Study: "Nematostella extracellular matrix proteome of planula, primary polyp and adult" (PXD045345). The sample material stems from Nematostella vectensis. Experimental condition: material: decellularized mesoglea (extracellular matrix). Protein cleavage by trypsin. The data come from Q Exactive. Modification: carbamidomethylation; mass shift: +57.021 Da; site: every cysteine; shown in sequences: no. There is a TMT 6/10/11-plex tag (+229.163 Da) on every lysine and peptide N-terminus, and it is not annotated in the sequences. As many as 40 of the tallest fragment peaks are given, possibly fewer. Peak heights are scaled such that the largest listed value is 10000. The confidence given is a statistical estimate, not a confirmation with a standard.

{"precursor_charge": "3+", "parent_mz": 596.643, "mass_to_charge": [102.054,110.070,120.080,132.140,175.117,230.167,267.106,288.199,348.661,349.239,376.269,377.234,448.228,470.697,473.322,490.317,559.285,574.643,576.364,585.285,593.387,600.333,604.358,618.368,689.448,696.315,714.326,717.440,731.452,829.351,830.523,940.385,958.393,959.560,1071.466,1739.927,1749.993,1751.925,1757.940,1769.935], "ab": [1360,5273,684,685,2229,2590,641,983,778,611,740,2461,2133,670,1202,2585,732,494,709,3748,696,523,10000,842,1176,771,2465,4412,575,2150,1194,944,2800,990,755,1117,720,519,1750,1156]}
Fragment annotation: y1 +R at 175.12, y2 +L at 288.20, y3 +C at 448.23, y4 +H at 585.29, y5 +E at 714.33, y6 +D at 829.35, y7 +E at 958.39, y8 +L at 1071.47, b1 +F at 377.23, b2 +L at 490.32, b3 +N at 604.36, b4 +L at 717.44, b5 +L at 830.52, b6 +E at 959.56, y5-H2O at 696.32, y5-H2O++ at 348.66, y7-H2O at 940.39, y7-H2O++ at 470.70, a1 at 349.24, a3 at 576.36, a4 at 689.45, internal EH at 267.11, immonium E at 102.05, immonium H at 110.07, immonium F at 120.08, whole tag at 230.17
Interpretation: FLNLLEDEHCLR
Assignment confidence: 0.99
Also possible: none in contention
Modified residues: only the fixed ones; Chemical formula: C76[13C]4H127N20[15N]O23S; Intensity explained: 82%; Bonds covered: 11 of 11; Observed mass: 1786.907 Da; Order taken from the database: none